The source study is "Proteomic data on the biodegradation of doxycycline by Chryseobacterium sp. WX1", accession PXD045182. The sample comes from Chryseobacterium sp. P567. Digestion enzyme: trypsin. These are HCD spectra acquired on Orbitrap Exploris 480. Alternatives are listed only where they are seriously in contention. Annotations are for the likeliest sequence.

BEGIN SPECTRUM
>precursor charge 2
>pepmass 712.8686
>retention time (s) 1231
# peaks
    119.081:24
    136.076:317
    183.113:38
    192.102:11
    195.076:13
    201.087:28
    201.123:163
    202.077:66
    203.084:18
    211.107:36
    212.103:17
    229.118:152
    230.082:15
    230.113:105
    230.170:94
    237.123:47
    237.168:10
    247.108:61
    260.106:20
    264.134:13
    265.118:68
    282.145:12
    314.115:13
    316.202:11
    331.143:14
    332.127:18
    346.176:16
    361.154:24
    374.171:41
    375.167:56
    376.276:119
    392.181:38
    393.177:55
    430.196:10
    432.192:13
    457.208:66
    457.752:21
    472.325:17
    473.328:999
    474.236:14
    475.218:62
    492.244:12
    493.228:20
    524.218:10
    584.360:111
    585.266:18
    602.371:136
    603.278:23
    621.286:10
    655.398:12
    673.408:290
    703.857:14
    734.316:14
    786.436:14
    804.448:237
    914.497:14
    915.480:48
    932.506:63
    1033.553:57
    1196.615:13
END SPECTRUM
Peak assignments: 376.276 (y1); 473.328 (y2); 602.371 (y3); 673.408 (y4); 804.448 (y5); 932.506 (y6); 1033.553 (y7); 1196.615 (y8); 229.118 (b2); 392.181 (b3); 493.228 (b4); 621.286 (b5); 584.360 (y3-H2O); 655.398 (y4-H2O); 786.436 (y5-H2O); 914.497 (y6-H2O); 915.480 (y6-NH3); 457.752 (y6-H2O++); 211.107 (b2-H2O); 374.171 (b3-H2O); 475.218 (b4-H2O); 603.278 (b5-H2O); 734.316 (b6-H2O); 201.123 (a2); 703.857 (p-H2O++); 201.087 (int(AE)); 203.084 (int(MA)); 212.103 (int(TQ-H2O)); 230.113 (int(TQ)); 237.123 (int(YT-CO)); 247.108 (int(YT-H2O)); 260.106 (int(QM)); 265.118 (int(YT)); 314.115 (int(MAE-H2O)); 331.143 (int(QMA)); 332.127 (int(MAE)); 361.154 (int(TQM)); 375.167 (int(YTQ-H2O)); 393.177 (int(YTQ)); 432.192 (int(TQMA)); 492.244 (int(VYTQ)); 524.218 (int(YTQM)); 136.076 (immonium Y); 230.170 (tag ion)
Best match: EVYTQMAEPK[TMT6plex]
Estimated probability: 0.99
Mods: a TMT 6/10/11-plex tag on K10
Elemental formula: C60[13C]4H102N13[15N]O20S
Monoisotopic mass: 1423.7220 Da
Error: +0.4 ppm
Matched intensity: 91%
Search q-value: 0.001
Observed mass: 1423.723 Da
Order taken from the database: E1-V2